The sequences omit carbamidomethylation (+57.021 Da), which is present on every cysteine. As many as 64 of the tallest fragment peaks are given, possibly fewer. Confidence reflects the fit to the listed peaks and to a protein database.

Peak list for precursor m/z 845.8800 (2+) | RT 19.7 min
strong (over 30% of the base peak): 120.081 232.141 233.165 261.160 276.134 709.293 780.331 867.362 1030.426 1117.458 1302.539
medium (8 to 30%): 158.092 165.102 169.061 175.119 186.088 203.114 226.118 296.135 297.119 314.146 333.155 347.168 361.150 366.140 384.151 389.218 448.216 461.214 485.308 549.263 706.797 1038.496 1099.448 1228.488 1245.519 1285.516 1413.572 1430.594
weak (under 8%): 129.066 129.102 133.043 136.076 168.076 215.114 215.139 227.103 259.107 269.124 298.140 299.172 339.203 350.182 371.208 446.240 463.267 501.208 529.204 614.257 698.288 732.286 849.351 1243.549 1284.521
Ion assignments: 175.12 [y1], 232.14 [y2], 347.17 [y3], 448.22 [y4], 549.26 [y5], 709.29 [y6], 780.33 [y7], 867.36 [y8], 1030.43 [y9], 1117.46 [y10], 1245.52 [y11], 1302.54 [y12], 1430.59 [y13], 261.16 [b2], 389.22 [b3], 446.24 [b4], 1243.55 [b11], 158.09 [y1-17], 215.11 [y2-17], 849.35 [y8-18], 1099.45 [y10-18], 1228.49 [y11-17], 614.26 [y11-18^2], 1284.52 [y12-18], 1285.52 [y12-17], 1413.57 [y13-17], 706.80 [y13-18^2], 371.21 [b3-18], 233.17 [a2], 186.09 [int. QG], 276.13 [int. FQ], 314.15 [int. QGQ], 333.16 [int. FQG], 461.21 [int. FQGQ], 120.08 [Imm-F], 133.04 [Imm-C(cam)], 136.08 [Imm-Y]
Putative IDs:
1. IFQGQSYSACTTDGR: high
Precursor mass error: +2.2 ppm; Observed mass: 1689.745 Da

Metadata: Sample origin: Homo sapiens. Experimental condition: material: sputum. Protease: trypsin. The instrument in this experiment was Q Exactive HF.